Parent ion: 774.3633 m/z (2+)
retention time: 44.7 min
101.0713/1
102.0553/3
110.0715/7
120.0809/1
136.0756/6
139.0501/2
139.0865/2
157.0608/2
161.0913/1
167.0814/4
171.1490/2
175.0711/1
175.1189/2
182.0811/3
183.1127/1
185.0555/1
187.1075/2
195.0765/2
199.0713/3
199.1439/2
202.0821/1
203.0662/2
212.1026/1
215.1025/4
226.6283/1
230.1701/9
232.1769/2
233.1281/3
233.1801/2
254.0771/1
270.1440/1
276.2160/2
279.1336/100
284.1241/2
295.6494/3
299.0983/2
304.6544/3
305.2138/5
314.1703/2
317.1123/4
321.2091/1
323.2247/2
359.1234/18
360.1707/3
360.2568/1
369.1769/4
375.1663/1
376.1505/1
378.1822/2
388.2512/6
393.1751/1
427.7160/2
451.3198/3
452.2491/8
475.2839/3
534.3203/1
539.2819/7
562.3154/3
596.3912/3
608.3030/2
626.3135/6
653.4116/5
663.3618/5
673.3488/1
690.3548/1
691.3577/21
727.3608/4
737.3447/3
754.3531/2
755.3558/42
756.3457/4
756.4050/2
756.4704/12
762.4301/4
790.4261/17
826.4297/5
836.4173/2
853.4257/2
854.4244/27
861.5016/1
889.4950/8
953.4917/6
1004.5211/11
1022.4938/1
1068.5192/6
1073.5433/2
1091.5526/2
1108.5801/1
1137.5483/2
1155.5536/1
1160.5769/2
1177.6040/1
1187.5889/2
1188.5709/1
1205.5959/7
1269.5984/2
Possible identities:
  (tmtpro)-M(ox)SSEVVDSNPY (99%)
Elemental formula: C59[13C]7H103N13[15N]2O25S
Calculated monoisotopic mass: 1546.7146 Da
Error: -1.6 ppm
Matched intensity: 68%
Source protein: Ubiquitin-like modifier-activating enzyme 5 (UBA5, Q9GZZ9)
Residues: 43-53
Residues the ladder does not order: none
Annotated peaks:
  182.0811 y1
  279.1336 y2
  393.1751 y3
  452.2491 b1
  539.2819 b2
  626.3135 b3
  755.3558 b4
  854.4244 b5
  953.4917 b6
  1068.5192 b7
  1155.5536 b8
  1269.5984 b9
  375.1663 y3-H2O
  376.1505 y3-NH3
  475.2839 b2-CH4SO
  562.3154 b3-CH4SO
  608.3030 b3-H2O
  691.3577 b4-CH4SO
  737.3447 b4-H2O
  790.4261 b5-CH4SO
  836.4173 b5-H2O
  889.4950 b6-CH4SO
  1004.5211 b7-CH4SO
  1091.5526 b8-CH4SO
  1137.5483 b8-H2O
  1205.5959 b9-CH4SO
  727.3608 a4
  826.4297 a5
  157.0608 int. SS-H2O
  171.1490 int. VV-CO
  175.0711 int. SS
  185.0555 int. DS-H2O
  187.1075 int. VD-CO
  199.1439 int. VV
  202.0821 int. SN
  203.0662 int. DS
  212.1026 int. NP
  215.1025 int. VD
  314.1703 int. VVD
  102.0553 immonium E
  136.0756 immonium Y
  305.2138 cleaved tag

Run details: Source organism: Homo sapiens. PC3 cells treated with gemfibrozil or DMSO, heat-challenged at several temperatures, soluble proteins digested, TMT16 labelled and pooled per temperature, fractionated offline, analysed on a Q Exactive. Enzyme used for proteolysis: trypsin. Tandem mass spectra were obtained on Q Exactive by means of HCD fragmentation.